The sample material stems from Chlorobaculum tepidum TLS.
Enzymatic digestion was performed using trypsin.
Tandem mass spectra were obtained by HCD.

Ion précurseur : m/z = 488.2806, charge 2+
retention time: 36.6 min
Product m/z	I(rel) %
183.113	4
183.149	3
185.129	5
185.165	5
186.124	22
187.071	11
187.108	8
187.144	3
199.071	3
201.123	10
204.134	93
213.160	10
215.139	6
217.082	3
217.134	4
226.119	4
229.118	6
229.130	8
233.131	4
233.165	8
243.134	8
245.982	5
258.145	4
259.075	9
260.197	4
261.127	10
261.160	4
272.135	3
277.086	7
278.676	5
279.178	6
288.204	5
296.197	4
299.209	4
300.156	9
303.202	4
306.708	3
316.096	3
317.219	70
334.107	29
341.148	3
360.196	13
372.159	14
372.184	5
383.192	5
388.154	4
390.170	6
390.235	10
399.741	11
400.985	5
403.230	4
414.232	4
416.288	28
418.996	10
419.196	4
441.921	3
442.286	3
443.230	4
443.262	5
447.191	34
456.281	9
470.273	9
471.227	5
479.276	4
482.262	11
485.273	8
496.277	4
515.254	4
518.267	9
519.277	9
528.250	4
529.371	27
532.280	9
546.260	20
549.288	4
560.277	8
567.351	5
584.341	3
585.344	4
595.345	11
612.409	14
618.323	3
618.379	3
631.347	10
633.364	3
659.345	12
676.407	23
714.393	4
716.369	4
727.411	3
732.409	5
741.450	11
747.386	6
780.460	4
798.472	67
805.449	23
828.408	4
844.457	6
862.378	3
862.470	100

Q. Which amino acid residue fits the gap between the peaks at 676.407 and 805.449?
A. The spacing comes out at 129.042. That corresponds to glutamate (E), residue mass 129.043.

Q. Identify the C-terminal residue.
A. It is lysine (K).

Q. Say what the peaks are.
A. 204.134 y2 +GK, 317.219 y3 +L, 416.288 y4 +V, 529.371 y5 +L, 676.407 y6 +M[Oxidation], 805.449 y7 +E, 403.230 y7++, 862.470 y8 +G, 300.156 b3 +LGE, 447.191 b4 +M[Oxidation], 560.277 b5 +L, 659.345 b6 +V, 186.124 y2-H2O, 187.108 y2-NH3, 612.409 y6-CH4SO, 741.450 y7-CH4SO, 798.472 y8-CH4SO, 844.457 y8-H2O, 383.192 b4-CH4SO, 496.277 b5-CH4SO, 595.345 b6-CH4SO, 419.196 a4, 532.280 a5, 631.347 a6, 456.281 prec-CH4SO++, 479.276 prec-H2O++, 185.165 LV-CO internal, 187.071 GE internal, 213.160 LV internal, 233.131 M[Oxidation]L-CO internal, 259.075 EM[Oxidation]-H2O internal, 261.127 M[Oxidation]L internal, 277.086 EM[Oxidation] internal, 316.096 GEM[Oxidation]-H2O internal, 334.107 GEM[Oxidation] internal, 360.196 M[Oxidation]LV internal, 372.159 EM[Oxidation]L-H2O internal, 390.170 EM[Oxidation]L internal

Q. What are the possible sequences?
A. {"LGEM[Oxidation]LVLGK": "99%"}
Apparently also in the isolation window: LGKDAVEDLESVGK (3+), giving 299.209 b3, 303.202 y3, 390.235 y4, 414.232 b4, 485.273 b5, 519.277 y5, 584.341 b6, 747.386 y7, 828.408 b8